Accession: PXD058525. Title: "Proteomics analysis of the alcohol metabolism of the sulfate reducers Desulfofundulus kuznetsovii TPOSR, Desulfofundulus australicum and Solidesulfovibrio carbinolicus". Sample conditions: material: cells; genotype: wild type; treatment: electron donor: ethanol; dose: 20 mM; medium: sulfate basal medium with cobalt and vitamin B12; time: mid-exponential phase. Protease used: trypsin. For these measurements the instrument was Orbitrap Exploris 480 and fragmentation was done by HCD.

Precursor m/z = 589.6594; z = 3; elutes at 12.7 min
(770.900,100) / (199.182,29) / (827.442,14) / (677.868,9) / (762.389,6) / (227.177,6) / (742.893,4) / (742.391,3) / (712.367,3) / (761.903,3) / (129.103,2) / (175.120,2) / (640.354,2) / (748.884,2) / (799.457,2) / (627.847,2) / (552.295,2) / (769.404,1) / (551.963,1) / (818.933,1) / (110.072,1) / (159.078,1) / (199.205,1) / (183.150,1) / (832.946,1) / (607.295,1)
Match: LIGETNTRIEATHGVR
Match probability: 90%
Not ruled out: none found
Modifications: none | Chemical formula: C74H127N25O25 | Error: +7.3 ppm | Intensity explained: 91% | Cleavages seen: 7 of 15 | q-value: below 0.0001 | Protein: Chemotaxis protein (C3Y92_12585, A0A4P6HLF4) | Protein positions: 126-141 | Neutral mass: 1765.956 Da | Residues whose order the peaks leave open: T5-I9, A11-V15
Ion assignments: {"175.120": "y1", "640.354": "y6", "769.404": "y7", "677.868": "y12++", "742.391": "y13++", "770.900": "y14++", "827.442": "y15++", "551.963": "y15+++", "227.177": "b2", "552.295": "y5-NH3", "762.389": "y14-NH3++", "818.933": "y15-NH3++", "199.182": "a2", "110.072": "immonium H", "742.893": "y13++ isotope"}